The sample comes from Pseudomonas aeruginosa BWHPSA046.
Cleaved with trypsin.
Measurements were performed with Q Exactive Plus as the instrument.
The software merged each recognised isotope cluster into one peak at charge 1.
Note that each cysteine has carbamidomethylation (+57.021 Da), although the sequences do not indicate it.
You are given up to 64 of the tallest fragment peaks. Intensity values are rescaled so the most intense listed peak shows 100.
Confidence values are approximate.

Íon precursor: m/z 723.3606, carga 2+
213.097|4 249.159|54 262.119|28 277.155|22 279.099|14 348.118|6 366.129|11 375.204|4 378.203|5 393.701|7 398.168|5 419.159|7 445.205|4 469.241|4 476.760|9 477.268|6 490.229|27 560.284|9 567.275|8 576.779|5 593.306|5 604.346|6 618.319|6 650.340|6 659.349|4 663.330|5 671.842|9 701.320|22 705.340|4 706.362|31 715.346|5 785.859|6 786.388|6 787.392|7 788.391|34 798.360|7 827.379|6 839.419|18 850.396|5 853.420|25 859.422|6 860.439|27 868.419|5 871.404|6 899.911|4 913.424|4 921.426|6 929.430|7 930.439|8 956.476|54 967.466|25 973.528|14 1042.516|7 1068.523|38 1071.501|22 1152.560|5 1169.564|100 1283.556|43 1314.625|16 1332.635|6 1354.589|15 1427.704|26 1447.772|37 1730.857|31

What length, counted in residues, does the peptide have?
Residue count: 12.

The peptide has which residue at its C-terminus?
Lysine, symbol K.

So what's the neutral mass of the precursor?
1444.707 Da, i.e. (m/z − 1.00728) × 2.

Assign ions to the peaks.
706.362 -> y6 | 853.420 -> y7 | 967.466 -> y8 | 1068.523 -> y9 | 1169.564 -> y10 | 1332.635 -> y11 | 277.155 -> b2 | 378.203 -> b3 | 1152.560 -> y10-NH3 | 576.779 -> y10-NH3++ | 1314.625 -> y11-H2O | 249.159 -> a2

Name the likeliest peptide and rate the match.
LYTTNFTESELK
Est. probability: 0.99